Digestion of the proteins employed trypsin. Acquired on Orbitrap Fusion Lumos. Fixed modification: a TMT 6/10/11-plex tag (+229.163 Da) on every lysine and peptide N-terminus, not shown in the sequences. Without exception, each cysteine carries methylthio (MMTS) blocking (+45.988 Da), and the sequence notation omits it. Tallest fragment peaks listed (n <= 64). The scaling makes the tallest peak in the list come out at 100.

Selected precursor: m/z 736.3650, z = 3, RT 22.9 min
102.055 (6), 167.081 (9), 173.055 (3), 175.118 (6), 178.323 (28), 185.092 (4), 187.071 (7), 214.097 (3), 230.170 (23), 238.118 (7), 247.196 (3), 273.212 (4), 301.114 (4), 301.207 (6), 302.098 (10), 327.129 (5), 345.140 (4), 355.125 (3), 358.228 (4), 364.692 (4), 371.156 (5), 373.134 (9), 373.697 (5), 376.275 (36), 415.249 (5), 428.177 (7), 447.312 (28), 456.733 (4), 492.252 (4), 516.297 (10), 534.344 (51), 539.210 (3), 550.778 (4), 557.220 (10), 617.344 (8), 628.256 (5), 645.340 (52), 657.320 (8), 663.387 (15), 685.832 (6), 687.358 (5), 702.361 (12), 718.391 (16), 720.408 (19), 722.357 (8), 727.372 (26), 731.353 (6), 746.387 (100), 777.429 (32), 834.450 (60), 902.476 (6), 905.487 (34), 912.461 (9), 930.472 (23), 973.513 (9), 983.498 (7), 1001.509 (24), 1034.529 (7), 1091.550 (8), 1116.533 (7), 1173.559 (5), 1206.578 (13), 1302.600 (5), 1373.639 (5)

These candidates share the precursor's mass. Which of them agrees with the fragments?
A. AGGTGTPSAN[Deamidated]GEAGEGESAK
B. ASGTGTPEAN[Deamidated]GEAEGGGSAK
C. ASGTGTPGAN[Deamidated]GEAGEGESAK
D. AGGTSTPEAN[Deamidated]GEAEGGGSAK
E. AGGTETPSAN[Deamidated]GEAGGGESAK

The peptide is AGGTETPSAN[Deamidated]GEAGGGESAK (E).

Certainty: high
Annotated peaks:
746.387  b6
834.450  y7
645.340  b5
534.344  y3
376.275  y1
905.487  y8
777.429  y6
447.312  y2
1001.509  b9
930.472  b8
230.170  tag ion
720.408  y5
718.391  a6
663.387  y4
1206.578  y11
557.220  PSAN[Deamidated]GE internal
302.098  N[Deamidated]GE internal
516.297  b4
373.134  AN[Deamidated]GE internal
973.513  a9
912.461  b8-H2O
167.081  PS-H2O internal
617.344  a5
1091.550  y10
1116.533  b10
1034.529  y9
983.498  b9-H2O
428.177  PSAN[Deamidated]G internal
187.071  AN[Deamidated] internal
731.353  y14 2+
102.055  immonium E
902.476  a8
301.207  b1
1173.559  b11
1373.639  b13
415.249  b3
1302.600  b12
371.156  PSAN[Deamidated] internal
185.092  PS internal
273.212  a1
358.228  b2
301.114  GGGE internal
345.140  GGTE internal
173.055  N[Deamidated]G internal